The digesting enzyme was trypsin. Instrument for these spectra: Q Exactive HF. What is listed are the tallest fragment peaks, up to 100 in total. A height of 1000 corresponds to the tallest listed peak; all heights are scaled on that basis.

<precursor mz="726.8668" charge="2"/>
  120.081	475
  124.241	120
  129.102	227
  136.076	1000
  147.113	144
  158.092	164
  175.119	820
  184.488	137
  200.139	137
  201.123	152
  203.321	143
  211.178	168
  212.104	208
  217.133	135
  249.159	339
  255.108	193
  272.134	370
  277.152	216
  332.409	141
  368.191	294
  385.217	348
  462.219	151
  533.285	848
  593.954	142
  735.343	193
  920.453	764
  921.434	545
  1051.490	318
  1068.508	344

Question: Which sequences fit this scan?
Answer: LDRFSVSDMINR
Est. probability: 0.99

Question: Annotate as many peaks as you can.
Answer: 120.081 -> F immonium | 158.092 -> y1-NH3 | 175.119 -> y1 | 201.123 -> a2 | 272.134 -> y2-NH3 | 368.191 -> b3-NH3 | 385.217 -> b3 | 533.285 -> y4 | 735.343 -> y6 | 920.453 -> b8 | 921.434 -> y8 | 1051.490 -> b9 | 1068.508 -> y9

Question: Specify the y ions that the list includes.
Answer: y1, y4, y6, y8 and y9.

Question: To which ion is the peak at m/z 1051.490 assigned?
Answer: The signal at m/z 1051.490 is annotated b9: the first 9 residues (LDRFSVSDM), charge 1+.

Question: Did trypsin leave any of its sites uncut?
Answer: 1 (after R3).

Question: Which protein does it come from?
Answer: ATP-dependent 6-phosphofructokinase (pfkA, B4F159, Proteus mirabilis), residues 56 to 67.